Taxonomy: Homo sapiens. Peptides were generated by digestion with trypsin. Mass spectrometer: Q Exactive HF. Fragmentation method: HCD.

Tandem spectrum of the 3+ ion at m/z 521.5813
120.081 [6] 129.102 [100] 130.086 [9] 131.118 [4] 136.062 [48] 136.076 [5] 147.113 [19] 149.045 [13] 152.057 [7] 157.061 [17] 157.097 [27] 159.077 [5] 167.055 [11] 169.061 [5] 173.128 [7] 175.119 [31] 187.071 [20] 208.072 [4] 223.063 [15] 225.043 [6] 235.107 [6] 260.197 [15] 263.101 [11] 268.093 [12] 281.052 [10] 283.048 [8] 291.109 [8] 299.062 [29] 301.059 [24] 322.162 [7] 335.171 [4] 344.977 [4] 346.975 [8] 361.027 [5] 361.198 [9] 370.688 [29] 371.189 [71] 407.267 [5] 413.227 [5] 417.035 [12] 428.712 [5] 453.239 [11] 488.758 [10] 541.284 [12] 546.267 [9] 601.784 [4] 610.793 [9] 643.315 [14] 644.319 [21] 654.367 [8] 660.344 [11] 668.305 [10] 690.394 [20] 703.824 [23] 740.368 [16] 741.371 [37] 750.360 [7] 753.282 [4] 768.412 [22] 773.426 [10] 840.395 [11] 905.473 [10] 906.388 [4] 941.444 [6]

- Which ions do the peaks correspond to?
  m/z 175.12: y1
m/z 413.23: y3
m/z 541.28: y4
m/z 654.37: y5
m/z 768.41: y6
m/z 905.47: y7
m/z 453.24: y7^2
m/z 488.76: y8^2
m/z 546.27: y9^2
m/z 610.79: y10^2
m/z 668.31: y11^2
m/z 703.82: y12^2
m/z 157.10: b2
m/z 601.78: y10-H2O^2
m/z 129.10: a2

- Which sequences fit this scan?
  GVADEDAHNIQTHR
Posterior probability: 0.99

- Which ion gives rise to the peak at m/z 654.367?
  Peak at m/z 654.367, assigned y5: the last 5 residues (IQTHR), charge 1+.